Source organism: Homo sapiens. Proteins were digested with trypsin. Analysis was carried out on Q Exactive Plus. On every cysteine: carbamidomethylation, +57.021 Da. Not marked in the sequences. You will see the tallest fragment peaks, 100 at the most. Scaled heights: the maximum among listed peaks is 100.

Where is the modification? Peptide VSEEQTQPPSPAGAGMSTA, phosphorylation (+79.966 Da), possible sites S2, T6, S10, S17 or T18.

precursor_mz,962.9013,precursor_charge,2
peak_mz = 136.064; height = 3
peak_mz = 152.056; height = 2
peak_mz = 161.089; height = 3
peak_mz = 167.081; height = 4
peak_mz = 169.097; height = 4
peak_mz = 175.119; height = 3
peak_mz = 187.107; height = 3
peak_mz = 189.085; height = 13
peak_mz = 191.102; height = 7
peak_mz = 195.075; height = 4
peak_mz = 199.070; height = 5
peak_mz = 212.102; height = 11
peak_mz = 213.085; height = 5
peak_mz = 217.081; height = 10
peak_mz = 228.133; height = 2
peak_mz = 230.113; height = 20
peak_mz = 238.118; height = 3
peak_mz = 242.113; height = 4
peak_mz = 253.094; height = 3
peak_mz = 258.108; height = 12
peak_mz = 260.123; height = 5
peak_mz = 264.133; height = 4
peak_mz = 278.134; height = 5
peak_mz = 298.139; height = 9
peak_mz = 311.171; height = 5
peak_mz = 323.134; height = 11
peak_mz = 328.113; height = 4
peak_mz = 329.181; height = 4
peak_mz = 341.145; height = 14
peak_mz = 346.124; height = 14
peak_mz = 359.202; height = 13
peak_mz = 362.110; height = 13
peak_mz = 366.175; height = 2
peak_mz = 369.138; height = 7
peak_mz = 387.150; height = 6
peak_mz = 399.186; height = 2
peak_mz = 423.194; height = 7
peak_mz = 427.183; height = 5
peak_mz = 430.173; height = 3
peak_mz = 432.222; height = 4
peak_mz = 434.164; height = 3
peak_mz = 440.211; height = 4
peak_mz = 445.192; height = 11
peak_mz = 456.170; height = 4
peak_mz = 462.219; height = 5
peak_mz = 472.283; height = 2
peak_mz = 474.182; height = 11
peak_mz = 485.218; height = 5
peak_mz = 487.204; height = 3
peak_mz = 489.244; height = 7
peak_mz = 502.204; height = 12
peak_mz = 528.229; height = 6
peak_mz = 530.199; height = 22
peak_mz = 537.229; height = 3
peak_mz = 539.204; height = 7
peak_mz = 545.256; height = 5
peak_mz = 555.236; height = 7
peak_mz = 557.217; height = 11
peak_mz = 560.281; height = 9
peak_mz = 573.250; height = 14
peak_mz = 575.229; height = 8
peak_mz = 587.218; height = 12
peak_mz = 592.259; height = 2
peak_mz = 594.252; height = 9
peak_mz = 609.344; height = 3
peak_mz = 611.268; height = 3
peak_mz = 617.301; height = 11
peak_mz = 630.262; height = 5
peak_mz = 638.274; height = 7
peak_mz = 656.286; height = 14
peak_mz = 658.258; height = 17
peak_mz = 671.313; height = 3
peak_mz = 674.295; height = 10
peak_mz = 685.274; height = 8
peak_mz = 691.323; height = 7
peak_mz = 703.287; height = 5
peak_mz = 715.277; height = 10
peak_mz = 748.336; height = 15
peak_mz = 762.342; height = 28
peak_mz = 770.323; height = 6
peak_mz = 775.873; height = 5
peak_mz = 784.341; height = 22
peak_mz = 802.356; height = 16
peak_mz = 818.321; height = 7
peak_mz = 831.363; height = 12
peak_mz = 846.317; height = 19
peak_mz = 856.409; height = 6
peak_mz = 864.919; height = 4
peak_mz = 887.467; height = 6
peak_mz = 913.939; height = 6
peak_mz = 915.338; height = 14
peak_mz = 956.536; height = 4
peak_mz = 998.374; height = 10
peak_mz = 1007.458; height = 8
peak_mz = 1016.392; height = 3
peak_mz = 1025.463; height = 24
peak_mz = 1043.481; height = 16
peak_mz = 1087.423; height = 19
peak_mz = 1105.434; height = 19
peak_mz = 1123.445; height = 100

The fragment evidence, b6 at 674.295, b7 at 802.356 and y12 at 1123.445, agrees with S10 but not with T6. Ion evidence (y3 at 278.134, y7 at 594.252 and y9 at 762.342) fits S10, not S17. b5 at 573.250, b7 at 802.356 and y12 at 1123.445: consistent with S10, not with S2. Site assignment: S10 (VSEEQTQPPS[+79.9663]PAGAGMSTA).

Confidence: 99%
Annotated peaks: 191.102 [y2] | 278.134 [y3] | 537.229 [y6] | 594.252 [y7] | 762.342 [y9] | 1123.445 [y12] | 187.107 [b2] | 445.192 [b4] | 573.250 [b5] | 674.295 [b6] | 802.356 [b7] | 260.123 [y3-H2O] | 831.363 [y10-H3PO4] | 1025.463 [y12-H3PO4] | 1105.434 [y12-H2O] | 169.097 [b2-H2O] | 298.139 [b3-H2O] | 427.183 [b4-H2O] | 555.236 [b5-H2O] | 656.286 [b6-H2O] | 784.341 [b7-H2O] | 545.256 [a5] | 328.113 [internal SEE-H2O] | 346.124 [internal SEE] | 362.110 [internal PPS[+79.9663]] | 369.138 [internal EEQ-H2O] | 387.150 [internal EEQ] | 474.182 [internal SEEQ] | 485.218 [internal PAGAGM] | 530.199 [internal PPS[+79.9663]PA] | 587.218 [internal PPS[+79.9663]PAG]